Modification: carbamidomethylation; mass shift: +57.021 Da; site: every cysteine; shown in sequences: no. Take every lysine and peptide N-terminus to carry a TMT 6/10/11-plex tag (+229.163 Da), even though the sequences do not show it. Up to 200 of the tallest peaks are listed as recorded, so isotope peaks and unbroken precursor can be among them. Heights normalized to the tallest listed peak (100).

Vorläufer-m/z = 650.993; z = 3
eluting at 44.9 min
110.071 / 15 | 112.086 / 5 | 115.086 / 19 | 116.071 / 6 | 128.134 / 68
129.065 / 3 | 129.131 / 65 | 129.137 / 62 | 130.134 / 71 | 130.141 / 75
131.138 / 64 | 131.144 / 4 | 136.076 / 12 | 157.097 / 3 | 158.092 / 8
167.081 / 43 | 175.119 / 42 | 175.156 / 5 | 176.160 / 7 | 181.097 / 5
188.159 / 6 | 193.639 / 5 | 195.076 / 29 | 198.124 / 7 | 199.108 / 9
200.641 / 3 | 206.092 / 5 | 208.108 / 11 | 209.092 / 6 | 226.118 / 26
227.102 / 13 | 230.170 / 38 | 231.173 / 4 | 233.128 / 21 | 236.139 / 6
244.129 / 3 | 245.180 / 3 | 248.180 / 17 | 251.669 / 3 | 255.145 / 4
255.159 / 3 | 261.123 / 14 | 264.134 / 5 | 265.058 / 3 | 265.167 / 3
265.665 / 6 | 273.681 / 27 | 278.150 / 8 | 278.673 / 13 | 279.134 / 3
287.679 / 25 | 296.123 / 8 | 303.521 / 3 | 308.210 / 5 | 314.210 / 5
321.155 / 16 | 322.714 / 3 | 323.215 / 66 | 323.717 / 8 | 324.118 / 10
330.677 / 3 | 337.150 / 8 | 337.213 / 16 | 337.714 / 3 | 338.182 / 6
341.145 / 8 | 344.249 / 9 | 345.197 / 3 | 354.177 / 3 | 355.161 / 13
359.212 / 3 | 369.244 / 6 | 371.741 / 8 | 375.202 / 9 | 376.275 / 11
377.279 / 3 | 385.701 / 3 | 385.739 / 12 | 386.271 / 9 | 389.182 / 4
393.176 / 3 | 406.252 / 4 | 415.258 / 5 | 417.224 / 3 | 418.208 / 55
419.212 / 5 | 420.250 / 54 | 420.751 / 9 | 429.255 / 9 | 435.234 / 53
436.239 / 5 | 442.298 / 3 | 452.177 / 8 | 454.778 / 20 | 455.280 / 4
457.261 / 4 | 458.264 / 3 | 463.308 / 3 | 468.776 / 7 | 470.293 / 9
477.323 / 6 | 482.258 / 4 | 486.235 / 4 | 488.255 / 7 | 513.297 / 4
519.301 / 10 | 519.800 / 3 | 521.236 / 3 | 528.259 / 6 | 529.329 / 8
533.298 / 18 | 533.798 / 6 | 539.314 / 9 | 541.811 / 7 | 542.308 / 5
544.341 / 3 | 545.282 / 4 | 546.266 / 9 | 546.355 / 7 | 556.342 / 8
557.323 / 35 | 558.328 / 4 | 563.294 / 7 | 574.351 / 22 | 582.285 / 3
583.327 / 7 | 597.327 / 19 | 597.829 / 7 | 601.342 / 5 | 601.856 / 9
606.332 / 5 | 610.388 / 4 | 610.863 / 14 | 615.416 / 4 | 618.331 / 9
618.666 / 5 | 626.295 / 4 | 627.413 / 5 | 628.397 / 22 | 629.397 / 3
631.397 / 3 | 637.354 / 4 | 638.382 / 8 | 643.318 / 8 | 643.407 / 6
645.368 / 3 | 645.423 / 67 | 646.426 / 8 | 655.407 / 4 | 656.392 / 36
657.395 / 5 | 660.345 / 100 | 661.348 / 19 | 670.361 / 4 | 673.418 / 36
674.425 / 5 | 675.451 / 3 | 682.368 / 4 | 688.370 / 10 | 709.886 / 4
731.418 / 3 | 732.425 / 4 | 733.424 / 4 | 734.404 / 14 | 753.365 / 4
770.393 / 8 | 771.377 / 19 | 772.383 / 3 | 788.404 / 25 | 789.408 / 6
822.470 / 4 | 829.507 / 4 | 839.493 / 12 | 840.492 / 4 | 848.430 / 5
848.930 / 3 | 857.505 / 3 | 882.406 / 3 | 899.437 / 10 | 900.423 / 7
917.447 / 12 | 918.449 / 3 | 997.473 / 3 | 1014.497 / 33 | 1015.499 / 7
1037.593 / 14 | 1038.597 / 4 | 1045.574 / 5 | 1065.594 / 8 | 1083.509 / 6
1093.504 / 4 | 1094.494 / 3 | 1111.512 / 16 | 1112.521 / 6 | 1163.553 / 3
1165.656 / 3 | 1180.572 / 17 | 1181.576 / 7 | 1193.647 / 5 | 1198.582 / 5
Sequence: RTSVPS(+79.97)PEQPQPYR, 0.99
Chemical formula: C79[13C]4H133N23[15N]O28P; Explained intensity: 66%; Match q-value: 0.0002; Species: Homo sapiens; Order not fixed by the main ion series: T2-S3
Ions assigned: 112.086 immonium R-NH3 | 128.134 reporter ion | 129.131 reporter ion | 129.137 reporter ion | 130.134 reporter ion | 130.141 reporter ion | 131.138 reporter ion | 131.144 reporter ion | 136.076 immonium Y | 158.092 y1-NH3 | 175.119 y1 | 193.639 b1++ | 198.124 internal QP-CO | 199.108 internal PE-CO | 209.092 internal PE-H2O | 226.118 internal QP | 227.102 internal PE | 230.170 tag ion | 231.173 tag ion M+1 | 233.128 internal PY-CO | 261.123 internal PY | 265.058 internal PS(+79.97) | 278.673 b3-H2O++ | 287.679 b3++ | 321.155 y2-NH3 | 330.677 y5++ | 337.150 internal PEQ-H2O | 337.213 b4++ | 337.714 b4++ M+1 | 338.182 y2 | 354.177 internal QPQ | 355.161 internal PEQ | 385.739 b5++ | 386.271 b1 | 389.182 internal QPY | 417.224 y3-H2O | 418.208 y3-NH3 | 419.212 y3-NH3 M+1 | 420.250 b6-H3PO4++ | 420.751 b6-H3PO4++ M+1 | 435.234 y3 | 436.239 y3 M+1 | 468.776 b7-H3PO4++ | 470.293 b2-NH3 | 486.235 internal PQPY | 533.298 b8-H3PO4++ | 533.798 b8-H3PO4++ M+1 | 545.282 y4-H2O | 546.266 y4-NH3 | 546.355 a3 | 556.342 b3-H2O | 557.323 b3-NH3 | 558.328 b3-NH3 M+1 | 563.294 y4 | 574.351 b3 | 582.285 b8++ | 597.327 b9-H3PO4++ | 597.829 b9-H3PO4++ M+1 | 618.331 parent-H3PO4+++ | 618.666 parent-H3PO4+++ M+1 | 643.318 y5-NH3 | 645.423 a4 | 646.426 a4 M+1 | 655.407 b4-H2O | 656.392 b4-NH3 | 657.395 b4-NH3 M+1 | 660.345 y5 | 661.348 y5 M+1 | 673.418 b4 | 674.425 b4 M+1 | 709.886 b11-H3PO4++ | 771.377 y6-NH3 | 772.383 y6-NH3 M+1 | 788.404 y6 | 789.408 y6 M+1 | 839.493 b6-H3PO4 | 840.492 b6-H3PO4 M+1 | 899.437 y7-H2O | 900.423 y7-NH3 | 917.447 y7 | 918.449 y7 M+1 | 997.473 y8-NH3 | 1014.497 y8 | 1015.499 y8 M+1 | 1065.594 b8-H3PO4 | 1180.572 y10-H3PO4 | 1181.576 y10-H3PO4 M+1 | 1193.647 b9-H3PO4

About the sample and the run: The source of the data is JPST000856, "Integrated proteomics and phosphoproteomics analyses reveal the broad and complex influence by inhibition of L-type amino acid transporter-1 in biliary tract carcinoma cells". Organism(s): Homo sapiens. Sample conditions: strain: KKU-100; material: biliary tract cancer cells; extract: IMAC phosphopeptide enrichment. Proteins were cut into peptides with trypsin. Measured on Q Exactive.